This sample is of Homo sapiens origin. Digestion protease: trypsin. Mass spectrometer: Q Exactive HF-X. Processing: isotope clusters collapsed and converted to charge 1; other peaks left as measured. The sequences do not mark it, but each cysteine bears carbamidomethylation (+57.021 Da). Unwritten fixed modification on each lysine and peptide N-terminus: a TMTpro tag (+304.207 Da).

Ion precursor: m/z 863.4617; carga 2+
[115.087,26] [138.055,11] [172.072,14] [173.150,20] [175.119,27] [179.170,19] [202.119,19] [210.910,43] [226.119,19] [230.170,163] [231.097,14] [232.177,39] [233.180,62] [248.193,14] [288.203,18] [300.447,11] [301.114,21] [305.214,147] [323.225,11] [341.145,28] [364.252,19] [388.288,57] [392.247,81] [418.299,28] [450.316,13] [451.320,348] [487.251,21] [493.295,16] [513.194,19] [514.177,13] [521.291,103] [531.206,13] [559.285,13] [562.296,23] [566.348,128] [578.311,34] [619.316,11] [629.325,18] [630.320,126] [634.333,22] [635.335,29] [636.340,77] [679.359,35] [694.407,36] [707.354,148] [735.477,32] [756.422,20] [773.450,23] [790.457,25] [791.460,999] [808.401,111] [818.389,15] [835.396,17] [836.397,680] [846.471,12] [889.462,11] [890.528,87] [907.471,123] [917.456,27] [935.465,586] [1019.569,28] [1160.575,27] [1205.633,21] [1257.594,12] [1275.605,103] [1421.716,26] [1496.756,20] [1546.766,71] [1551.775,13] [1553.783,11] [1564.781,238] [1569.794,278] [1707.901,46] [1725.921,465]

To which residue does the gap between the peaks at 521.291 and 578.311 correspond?
That is a gap of 57.020, so it matches glycine (G) (residue mass 57.021).

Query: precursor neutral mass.
In daltons, 1724.909, from (m/z − 1.00728) × 2.

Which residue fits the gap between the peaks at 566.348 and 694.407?
The spacing of 128.059 matches glutamine (Q), whose residue mass is 128.059.

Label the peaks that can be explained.
y4 at 791.460, b5 at 836.397, b6 at 935.465, precursor at 1725.921, y1 at 451.320, b4 at 707.354, intact tag at 305.214, y2 at 566.348, a6 at 907.471, a5 at 808.401, b2 at 521.291, b9 at 1275.605, y5 at 890.528, b1 at 392.247, y3 at 694.407, a4 at 679.359, b3 at 578.311, int(PQD) at 341.145, y6 at 1019.569, b8 at 1160.575, b6-H2O at 917.456, y4-H2O at 773.450, y8 at 1205.633, a1 at 364.252, int(PQ) at 226.119, a2 at 493.295, b5-H2O at 818.389, b9-H2O at 1257.594

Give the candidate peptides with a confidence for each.
SEGEEVPQDK
Conf.: 0.99
Other contenders: nothing close

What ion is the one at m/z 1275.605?
The peak at m/z 1275.605 belongs to b9, i.e. the first 9 residues (SEGEEVPQD), charge 1+.